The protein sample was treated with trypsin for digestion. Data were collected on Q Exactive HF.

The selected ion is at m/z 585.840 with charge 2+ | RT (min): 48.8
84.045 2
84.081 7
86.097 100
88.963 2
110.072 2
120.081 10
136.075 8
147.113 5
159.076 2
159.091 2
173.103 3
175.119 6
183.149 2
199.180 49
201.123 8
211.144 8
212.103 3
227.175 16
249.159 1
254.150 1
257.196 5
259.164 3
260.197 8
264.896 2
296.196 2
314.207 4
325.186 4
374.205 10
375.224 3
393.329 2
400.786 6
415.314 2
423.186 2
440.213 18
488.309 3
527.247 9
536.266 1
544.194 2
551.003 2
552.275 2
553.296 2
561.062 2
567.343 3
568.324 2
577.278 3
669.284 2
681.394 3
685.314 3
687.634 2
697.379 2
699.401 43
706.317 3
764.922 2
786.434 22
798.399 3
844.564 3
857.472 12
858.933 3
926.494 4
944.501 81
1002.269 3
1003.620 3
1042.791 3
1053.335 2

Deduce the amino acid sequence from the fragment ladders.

The neutral mass calculated from the precursor m/z 585.840 and charge 2+ is 1169.665 Da.

y ladder (C-terminus first), start = water + proton (19.018):
y1 147.113: +128.095 = K
y2 260.197: +113.084 = L/I
y3 375.224: +115.027 = D
y4 488.309: +113.085 = L/I
y6 699.401: +211.092 = a gap consistent with N + P
y7 786.434: +87.033 = S
y8 857.472: +71.038 = A
y9 944.501: +87.029 = S
Final y -> MH+: 226.17 = maybe L/I + L/I

b ladder as read from the N-terminus, with a proton (1.007) as the base:
b2 227.175: +226.168 = maybe L/I + L/I
b3 314.207: +87.032 = S

So far the sequence reads [226.168]SAS[211.092]LDLK, with masses in place of the unread parts. L stands for leucine or isoleucine, which have the same mass.

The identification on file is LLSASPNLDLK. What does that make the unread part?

Gap 226.168 -> LL (226.168)
Gap 211.092 -> PN (211.096)
Total: 1169.666 Da calculated, 1169.665 Da from the precursor.

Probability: 0.99
Annotated peaks: 147.113 = y1 +K | 260.197 = y2 +L | 375.224 = y3 +D | 488.309 = y4 +L | 699.401 = y6 +PN | 786.434 = y7 +S | 857.472 = y8 +A | 944.501 = y9 +S | 227.175 = b2 +LL | 314.207 = b3 +S | 681.394 = y6-H2O | 926.494 = y9-H2O | 296.196 = b3-H2O | 199.180 = a2 | 159.076 = internal SA | 201.123 = internal LS | 212.103 = internal PN | 325.186 = internal PNL | 440.213 = internal PNLD | 553.296 = internal PNLDL | 84.081 = Imm-K-NH3 | 86.097 = Imm-L/I